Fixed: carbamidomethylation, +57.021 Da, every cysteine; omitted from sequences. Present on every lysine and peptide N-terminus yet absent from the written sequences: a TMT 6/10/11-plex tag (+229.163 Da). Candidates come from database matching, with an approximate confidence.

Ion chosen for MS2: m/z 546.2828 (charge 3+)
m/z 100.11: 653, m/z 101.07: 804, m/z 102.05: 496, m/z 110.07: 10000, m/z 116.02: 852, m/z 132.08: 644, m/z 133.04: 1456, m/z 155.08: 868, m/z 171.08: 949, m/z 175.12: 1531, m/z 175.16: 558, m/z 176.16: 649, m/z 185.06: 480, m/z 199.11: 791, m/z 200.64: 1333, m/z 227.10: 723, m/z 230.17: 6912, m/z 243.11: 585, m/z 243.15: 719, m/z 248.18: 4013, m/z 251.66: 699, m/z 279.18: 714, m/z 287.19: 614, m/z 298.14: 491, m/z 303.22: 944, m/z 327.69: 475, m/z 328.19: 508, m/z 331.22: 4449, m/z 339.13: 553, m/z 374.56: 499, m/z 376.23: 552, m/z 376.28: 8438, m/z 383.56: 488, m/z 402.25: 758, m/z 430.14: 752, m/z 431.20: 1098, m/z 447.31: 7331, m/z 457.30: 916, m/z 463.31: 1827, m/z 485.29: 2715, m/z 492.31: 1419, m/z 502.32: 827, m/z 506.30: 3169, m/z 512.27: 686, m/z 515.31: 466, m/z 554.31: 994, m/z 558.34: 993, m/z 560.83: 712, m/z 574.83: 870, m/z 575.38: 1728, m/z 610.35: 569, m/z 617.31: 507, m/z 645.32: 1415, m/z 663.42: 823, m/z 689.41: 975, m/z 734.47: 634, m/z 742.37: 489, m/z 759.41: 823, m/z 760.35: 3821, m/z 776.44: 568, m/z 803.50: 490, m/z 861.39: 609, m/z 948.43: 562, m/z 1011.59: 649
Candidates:
- TPGCDTSNQAK 0.99
Formula: C61[13C]8H115N17[15N]2O24S
Matched intensity: 48%
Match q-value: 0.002
Neutral mass: 1635.827 Da
Peptide ends: one end was not made by the enzyme
Residues the ladder does not order: P2-G3
Explained peaks: 376.28 [y(1)], 447.31 [y(2)], 230.17 [whole tag], 331.22 [b(1)], 760.35 [b(5)], 485.29 [b(3)], 575.38 [y(3)], 133.04 [C(cam) immonium], 645.32 [b(4)], 558.34 [y(3)-NH3], 689.41 [y(4)], 303.22 [a(1)], 457.30 [a(3)], 101.07 [Q immonium], 430.14 [int PGCD], 861.39 [b(6)], 776.44 [y(5)], 948.43 [b(7)]

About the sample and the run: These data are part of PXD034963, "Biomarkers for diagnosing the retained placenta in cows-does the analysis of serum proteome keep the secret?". Origin (species): Bos taurus. Proteolysis: trypsin. The instrument was Q Exactive.